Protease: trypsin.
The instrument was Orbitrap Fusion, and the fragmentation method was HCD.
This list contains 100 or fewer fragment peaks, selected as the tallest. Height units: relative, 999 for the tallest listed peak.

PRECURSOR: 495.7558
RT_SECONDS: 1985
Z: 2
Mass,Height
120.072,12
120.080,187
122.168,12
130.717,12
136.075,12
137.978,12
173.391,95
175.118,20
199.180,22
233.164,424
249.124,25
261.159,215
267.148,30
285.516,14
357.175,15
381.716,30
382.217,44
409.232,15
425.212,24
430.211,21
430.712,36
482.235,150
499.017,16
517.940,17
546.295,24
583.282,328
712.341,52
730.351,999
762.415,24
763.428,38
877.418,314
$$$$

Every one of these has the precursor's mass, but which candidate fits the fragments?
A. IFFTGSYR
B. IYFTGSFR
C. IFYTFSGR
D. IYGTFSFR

Result: A, IFFTGSYR. Matched ions (b and y): 7 for A, 2 for B, 4 for C and 2 for D.

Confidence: 0.99
Peak annotations: [(120.080, "imm F"), (136.075, "imm Y"), (175.118, "y_1"), (233.164, "a_2"), (249.124, "int(FT)"), (261.159, "b_2"), (425.212, "y_3"), (430.211, "y_7-H2O++"), (482.235, "y_4"), (583.282, "y_5"), (712.341, "y_6-H2O"), (730.351, "y_6"), (877.418, "y_7")]